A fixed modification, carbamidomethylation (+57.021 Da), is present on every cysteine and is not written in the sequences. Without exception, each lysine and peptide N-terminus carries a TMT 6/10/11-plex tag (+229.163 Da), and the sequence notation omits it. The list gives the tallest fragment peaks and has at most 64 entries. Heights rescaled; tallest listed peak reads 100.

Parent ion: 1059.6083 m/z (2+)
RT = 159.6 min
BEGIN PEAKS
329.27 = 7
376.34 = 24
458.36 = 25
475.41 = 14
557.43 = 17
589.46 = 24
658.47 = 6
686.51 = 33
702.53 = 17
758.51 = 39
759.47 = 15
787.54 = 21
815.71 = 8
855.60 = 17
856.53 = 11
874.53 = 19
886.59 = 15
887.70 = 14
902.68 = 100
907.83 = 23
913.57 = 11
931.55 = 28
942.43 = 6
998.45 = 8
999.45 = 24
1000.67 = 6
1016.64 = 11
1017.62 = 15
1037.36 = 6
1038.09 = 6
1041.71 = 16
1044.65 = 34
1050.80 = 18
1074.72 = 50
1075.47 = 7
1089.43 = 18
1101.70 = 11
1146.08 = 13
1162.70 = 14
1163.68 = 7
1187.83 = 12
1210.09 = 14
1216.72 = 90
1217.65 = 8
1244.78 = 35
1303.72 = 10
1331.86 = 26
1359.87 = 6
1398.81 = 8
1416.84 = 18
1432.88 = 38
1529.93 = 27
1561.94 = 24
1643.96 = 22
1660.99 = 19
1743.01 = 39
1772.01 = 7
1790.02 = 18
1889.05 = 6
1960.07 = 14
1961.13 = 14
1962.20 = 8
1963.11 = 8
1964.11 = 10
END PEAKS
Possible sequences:
* VEVETSGIGDSLLNVK, 0.99
Precursor mass error: +1.7 ppm | Matched intensity: 73% | Backbone bonds with an ion: 15 of 15 | Protein: Zinc finger CCCH domain-containing protein 11A (ZC3H11A, O75152) | Protein positions: 620-635 | Organism: Homo sapiens | Residues whose order the peaks leave open: none
Peak identities: b1 = 329.27, y1 = 376.34, b2 = 458.36, y2 = 475.41, b3 = 557.43, y3 = 589.46, a4 = 658.47, b4 = 686.51, y4 = 702.53, b5 = 787.54, y5 = 815.71, b6 = 874.53, y15-H2O^2 = 886.59, y6 = 902.68, b7-H2O = 913.57, b7 = 931.55, a8 = 1016.64, y7 = 1017.62, b8 = 1044.65, precursor-H2O^2 = 1050.80, y8 = 1074.72, b9 = 1101.70, y9 = 1187.83, b10 = 1216.72, b10+i = 1217.65, y10 = 1244.78, b11 = 1303.72, y11 = 1331.86, b12-H2O = 1398.81, b12 = 1416.84, y12 = 1432.88, b13 = 1529.93, y13 = 1561.94, b14 = 1643.96, y14 = 1660.99, b15 = 1743.01, y15-H2O = 1772.01, y15 = 1790.02

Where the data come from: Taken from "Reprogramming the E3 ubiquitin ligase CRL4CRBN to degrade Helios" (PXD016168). Sample from Homo sapiens. Protease for the digest: trypsin. Measured on Orbitrap Fusion Lumos (CID). MS2 resolution: low (0.5 m/z tolerance).